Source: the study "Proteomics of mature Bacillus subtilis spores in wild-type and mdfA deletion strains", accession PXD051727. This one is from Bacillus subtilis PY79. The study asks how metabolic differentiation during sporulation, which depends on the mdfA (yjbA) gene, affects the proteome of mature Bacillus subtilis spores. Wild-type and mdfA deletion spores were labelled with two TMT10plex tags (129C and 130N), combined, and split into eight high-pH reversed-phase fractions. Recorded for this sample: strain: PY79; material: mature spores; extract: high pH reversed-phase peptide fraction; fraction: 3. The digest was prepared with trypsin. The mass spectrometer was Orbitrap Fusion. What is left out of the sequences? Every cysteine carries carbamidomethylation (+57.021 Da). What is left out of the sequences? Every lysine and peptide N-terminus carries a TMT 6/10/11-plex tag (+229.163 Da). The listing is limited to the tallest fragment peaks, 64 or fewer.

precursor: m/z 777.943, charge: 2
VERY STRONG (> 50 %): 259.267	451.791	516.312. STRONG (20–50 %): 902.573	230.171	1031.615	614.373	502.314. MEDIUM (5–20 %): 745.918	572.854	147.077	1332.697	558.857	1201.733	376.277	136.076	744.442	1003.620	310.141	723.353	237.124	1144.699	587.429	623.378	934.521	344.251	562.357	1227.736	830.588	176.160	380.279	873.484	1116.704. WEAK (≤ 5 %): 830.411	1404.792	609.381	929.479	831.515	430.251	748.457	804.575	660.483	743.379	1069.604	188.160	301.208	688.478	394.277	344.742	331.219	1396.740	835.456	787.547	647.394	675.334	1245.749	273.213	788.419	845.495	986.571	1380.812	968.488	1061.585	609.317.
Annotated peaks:
- 136.076: immonium Y
- 147.077: y1
- 230.171: cleaved tag
- 310.141: y2
- 451.791: b4^2
- 516.312: b5^2
- 572.854: b6^2
- 587.429: b1
- 614.373: b7-18^2
- 623.378: b7^2
- 660.483: a2
- 688.478: b2
- 787.547: b3
- 902.573: b4
- 1003.620: a5
- 1031.615: b5
- 1116.704: a6
- 1144.699: b6
- 1227.736: b7-18
- 1245.749: b7
Best candidate: KTVDEITYQ [99%]
PTMs: only the fixed ones
Molecular formula: C64[13C]8H117N13[15N]2O22
Theoretical neutral mass: 1553.8707 Da
Explained intensity: 50%
Bonds covered: 8 of 8
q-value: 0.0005
Protein: Putative aminopeptidase YsdC (ysdC, P94521)
Position in protein: 353-361
Species: Bacillus subtilis
Observed mass: 1553.871 Da
Order not fixed by the main ion series: none